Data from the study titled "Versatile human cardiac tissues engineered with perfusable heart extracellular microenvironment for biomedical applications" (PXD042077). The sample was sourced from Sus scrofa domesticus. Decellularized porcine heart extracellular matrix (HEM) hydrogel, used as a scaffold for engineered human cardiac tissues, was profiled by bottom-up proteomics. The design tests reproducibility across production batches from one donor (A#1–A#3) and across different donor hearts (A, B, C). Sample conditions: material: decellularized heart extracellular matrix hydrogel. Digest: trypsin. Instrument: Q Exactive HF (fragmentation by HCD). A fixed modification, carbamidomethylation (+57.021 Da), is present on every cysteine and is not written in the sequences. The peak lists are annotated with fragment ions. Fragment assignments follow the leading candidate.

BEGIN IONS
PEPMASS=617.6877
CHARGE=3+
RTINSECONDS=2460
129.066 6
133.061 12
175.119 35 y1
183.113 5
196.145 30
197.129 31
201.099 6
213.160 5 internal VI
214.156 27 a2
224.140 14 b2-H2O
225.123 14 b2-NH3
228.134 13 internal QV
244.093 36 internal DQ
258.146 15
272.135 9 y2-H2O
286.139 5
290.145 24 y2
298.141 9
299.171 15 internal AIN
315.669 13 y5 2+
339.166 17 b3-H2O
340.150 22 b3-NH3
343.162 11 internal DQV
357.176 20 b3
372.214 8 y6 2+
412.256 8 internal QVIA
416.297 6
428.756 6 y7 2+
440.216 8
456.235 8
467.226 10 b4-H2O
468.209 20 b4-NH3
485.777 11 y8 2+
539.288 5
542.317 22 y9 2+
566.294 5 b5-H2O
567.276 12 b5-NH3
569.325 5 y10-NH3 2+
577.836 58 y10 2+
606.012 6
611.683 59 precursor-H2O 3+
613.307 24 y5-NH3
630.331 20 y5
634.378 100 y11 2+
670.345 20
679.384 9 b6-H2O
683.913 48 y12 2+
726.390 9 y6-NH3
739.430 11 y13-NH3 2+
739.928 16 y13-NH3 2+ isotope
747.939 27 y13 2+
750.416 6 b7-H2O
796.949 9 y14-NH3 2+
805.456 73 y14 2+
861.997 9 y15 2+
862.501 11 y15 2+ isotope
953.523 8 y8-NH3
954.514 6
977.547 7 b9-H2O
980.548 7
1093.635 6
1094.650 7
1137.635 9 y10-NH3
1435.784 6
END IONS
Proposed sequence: QLDQVIAINLLPSRDR (very high, 99%)
Mods: none
Formula: C80H139N25O25
Calculated monoisotopic mass: 1850.0374 Da
Error: +2.1 ppm
Explained intensity: 82%
Order not shown by the fragments: P12-R14